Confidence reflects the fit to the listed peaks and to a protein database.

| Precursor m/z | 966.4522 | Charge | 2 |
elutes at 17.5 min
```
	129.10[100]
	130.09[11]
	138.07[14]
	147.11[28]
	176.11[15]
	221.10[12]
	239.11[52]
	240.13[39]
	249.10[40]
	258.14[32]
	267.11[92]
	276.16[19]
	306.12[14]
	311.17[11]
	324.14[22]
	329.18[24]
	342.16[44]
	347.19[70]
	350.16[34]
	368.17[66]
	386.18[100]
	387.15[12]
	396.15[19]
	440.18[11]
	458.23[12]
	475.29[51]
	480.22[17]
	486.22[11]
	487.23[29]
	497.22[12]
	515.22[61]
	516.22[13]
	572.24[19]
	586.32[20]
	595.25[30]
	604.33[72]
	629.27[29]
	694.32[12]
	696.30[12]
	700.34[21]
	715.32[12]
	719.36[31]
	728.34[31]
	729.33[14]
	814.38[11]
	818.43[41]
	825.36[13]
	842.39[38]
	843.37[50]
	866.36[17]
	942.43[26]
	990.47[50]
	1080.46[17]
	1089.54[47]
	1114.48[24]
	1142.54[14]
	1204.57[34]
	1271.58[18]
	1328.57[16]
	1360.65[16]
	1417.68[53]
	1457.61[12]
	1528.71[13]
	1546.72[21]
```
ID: FTHEGGVDVGDVDEKAEK (99%)
Modified residues: none | Chemical formula: C82H126N22O32 | Calculated mass: 1930.8908 Da | Error: -0.5 ppm | Cleavages seen: 15 of 17 | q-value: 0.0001 | Source protein: ATP citrate synthase (AA0117_g249, A0A177DSJ7) | Location: 153-170 | Observed mass: 1930.890 Da | Specificity: one end was not made by the enzyme | Residues the ladder does not order: F1-T2, G10-D11
Fragment annotation:
129.10: y1-H2O
130.09: y1-NH3
147.11: y1
221.10: int(TH-H2O)
239.11: int(TH)
249.10: int(HE-H2O)
258.14: y2-H2O
267.11: int(HE)
276.16: y2
329.18: y3-H2O
347.19: y3
368.17: b3-H2O
386.18: b3
387.15: int(DVGD)
475.29: y4
487.23: y9-NH3²⁺
497.22: b4-H2O
515.22: b4
572.24: b5
586.32: y5-H2O
604.33: y5
629.27: b6
700.34: y14-H2O²⁺
719.36: y6
728.34: b7
818.43: y7
825.36: b8-H2O
842.39: y16²⁺
843.37: b8
942.43: b9
990.47: y9
1089.54: y10
1114.48: b11
1204.57: y11
1328.57: b13
1360.65: y13
1417.68: y14
1457.61: b14
1528.71: y15-H2O
1546.72: y15

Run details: Recorded for this sample: organism: Alternaria alternata; material: resting conidia. Protease used: trypsin. What were the spectra measured on? Q Exactive.